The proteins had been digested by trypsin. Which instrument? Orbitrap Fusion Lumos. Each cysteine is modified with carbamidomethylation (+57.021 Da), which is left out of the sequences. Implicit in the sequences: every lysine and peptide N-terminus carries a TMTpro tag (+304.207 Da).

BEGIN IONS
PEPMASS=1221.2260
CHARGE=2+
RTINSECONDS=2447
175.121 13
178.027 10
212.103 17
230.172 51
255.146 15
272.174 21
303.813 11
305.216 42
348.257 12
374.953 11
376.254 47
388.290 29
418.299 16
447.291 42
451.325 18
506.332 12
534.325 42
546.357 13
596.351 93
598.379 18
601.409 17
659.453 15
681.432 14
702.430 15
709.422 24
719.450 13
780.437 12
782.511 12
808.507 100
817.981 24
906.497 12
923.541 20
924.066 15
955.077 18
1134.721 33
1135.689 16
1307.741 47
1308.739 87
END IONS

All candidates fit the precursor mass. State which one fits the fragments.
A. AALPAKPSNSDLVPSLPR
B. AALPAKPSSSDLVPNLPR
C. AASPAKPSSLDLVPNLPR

Best fit: C
Matches (b and y ions) = 4 for A, 7 for B and 10 for C.

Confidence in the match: almost certain, 99%
Annotated peaks:
175.121,y1
212.103,PN internal
255.146,y2-NH3
272.174,y2
305.216,tag ion
348.257,a1
376.254,b1
447.291,b2
506.332,a3
534.325,b3
596.351,y5
808.507,y7
923.541,y8
1134.721,b6
1307.741,y12